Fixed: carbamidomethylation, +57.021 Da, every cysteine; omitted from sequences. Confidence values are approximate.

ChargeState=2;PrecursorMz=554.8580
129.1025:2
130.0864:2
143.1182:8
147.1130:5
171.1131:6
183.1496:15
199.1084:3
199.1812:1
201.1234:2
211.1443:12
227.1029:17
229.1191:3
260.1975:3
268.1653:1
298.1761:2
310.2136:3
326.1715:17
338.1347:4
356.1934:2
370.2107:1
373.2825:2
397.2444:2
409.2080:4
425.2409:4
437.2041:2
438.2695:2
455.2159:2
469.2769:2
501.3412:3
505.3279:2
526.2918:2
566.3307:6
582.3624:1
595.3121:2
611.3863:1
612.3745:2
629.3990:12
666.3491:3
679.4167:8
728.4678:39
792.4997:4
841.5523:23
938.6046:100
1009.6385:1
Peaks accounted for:
m/z 938.6046: y8
m/z 728.4678: y6
m/z 841.5523: y7
m/z 183.1496: internal-PL-28
m/z 211.1443: internal-PL
m/z 629.3990: y5
m/z 679.4167: internal-PLVQQI
m/z 143.1182: a2
m/z 566.3307: internal-PLVQQ
m/z 171.1131: b2
m/z 147.1130: y1
m/z 260.1975: y2
m/z 501.3412: y4
m/z 310.2136: internal-PLV
m/z 356.1934: internal-VQQ
m/z 469.2769: internal-LVQQ
m/z 612.3745: y5-17
m/z 505.3279: y9^2
m/z 129.1025: y1-18
m/z 130.0864: y1-17
m/z 438.2695: internal-PLVQ
m/z 373.2825: y3
m/z 1009.6385: y9
m/z 370.2107: internal-QQI
m/z 268.1653: b3
Best match: VAPLVQQILK (99%)
Calculated monoisotopic mass: 1107.7016 Da; Precursor error: -0.1 ppm; Cleavages seen: 9 of 9; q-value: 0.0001; Species: Trichoplusia ni; Measured neutral mass: 1107.701 Da; Order taken from the database: none

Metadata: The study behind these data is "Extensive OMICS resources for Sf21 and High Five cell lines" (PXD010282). The study covers Spodoptera frugiperda and Trichoplusia ni. Sample conditions: strain: High Five; material: cells; extract: tryptic peptides, high pH reversed-phase prefractionated; method: MaxQuant Andromeda peak list, HCD FTMS. Proteolysis was carried out with trypsin. Fragments with a clear isotope pattern were recalculated as singly charged ions.